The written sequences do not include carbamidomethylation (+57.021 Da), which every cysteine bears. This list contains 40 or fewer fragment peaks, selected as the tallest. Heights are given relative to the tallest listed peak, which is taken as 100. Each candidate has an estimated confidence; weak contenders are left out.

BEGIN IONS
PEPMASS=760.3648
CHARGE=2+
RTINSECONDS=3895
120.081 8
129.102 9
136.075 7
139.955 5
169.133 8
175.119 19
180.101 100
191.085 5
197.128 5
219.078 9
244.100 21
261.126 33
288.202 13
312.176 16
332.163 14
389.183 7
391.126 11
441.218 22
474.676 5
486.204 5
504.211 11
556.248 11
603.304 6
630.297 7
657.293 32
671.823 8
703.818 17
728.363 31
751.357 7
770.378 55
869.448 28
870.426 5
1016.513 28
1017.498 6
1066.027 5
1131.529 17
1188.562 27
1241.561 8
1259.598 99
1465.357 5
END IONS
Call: IM[Oxidation]AGDFVLTDEHR (prob. 0.99)
Mods: oxidation on M2
Precursor mass error: +0.9 ppm
Observed mass: 1518.715 Da
Order not shown by the fragments: none
Peak annotations: y1 (175.119); y2 (312.176); y3 (441.218); y4 (556.248); y5 (657.293); y6 (770.378); y7 (869.448); y8 (1016.513); y9 (1131.529); y10 (1188.562); y11 (1259.598); y11^2+ (630.297); y12^2+ (703.818); b2 (261.126); b3 (332.163); b4 (389.183); b5 (504.211); y12-64^2+ (671.823); b2-64 (197.128); b5-18 (486.204); precursor-64^2+ (728.363); precursor-18^2+ (751.357); int. M[Oxidation]A-28 (191.085); int. M[Oxidation]A (219.078); int. M[Oxidation]AGD (391.126); imm F (120.081)

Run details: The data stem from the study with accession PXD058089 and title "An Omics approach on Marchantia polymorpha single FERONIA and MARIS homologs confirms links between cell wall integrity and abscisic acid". The sample derives from Marchantia polymorpha. Experimental condition: run type: fraction series; material: thallus with rhizoids; pooled conditions: Tak-1, Tak-2, Mpfer-1, Mpmri-1; extract: strong cation exchange fractionation; fraction: SCX fraction 8. Protein cleavage by trypsin. Peptides were fragmented with HCD and the spectra were recorded on Q Exactive Plus.